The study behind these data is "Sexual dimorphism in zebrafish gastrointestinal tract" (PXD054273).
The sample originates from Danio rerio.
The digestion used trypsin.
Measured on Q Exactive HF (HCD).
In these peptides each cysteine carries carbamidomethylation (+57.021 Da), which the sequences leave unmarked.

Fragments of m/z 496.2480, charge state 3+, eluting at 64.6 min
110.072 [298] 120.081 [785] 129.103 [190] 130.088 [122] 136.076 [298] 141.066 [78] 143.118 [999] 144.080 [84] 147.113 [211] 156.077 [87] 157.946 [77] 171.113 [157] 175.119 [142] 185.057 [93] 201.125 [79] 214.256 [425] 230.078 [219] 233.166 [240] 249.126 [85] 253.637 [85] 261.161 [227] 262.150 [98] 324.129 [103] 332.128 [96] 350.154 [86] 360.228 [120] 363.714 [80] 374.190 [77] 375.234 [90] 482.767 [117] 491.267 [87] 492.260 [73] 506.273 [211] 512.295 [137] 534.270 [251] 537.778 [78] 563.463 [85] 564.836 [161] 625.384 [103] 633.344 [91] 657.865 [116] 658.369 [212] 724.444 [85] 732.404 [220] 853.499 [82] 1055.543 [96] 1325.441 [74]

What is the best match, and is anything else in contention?
DNFEQEVIHLSR (99%)

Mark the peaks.
175.119 y1 +R, 262.150 y2 +S, 375.234 y3 +L, 512.295 y4 +H, 625.384 y5 +I, 724.444 y6 +V, 853.499 y7 +E, 230.078 b2 +DN, 482.767 y8-NH3(2+), 110.072 immonium H, 120.081 immonium F

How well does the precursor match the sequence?
The mass error is +0.6 ppm, as the calculated m/z is 496.2477.

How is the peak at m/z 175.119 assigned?
The peak at m/z 175.119 is assigned to y1, which represents the last residue (R), charge 1+.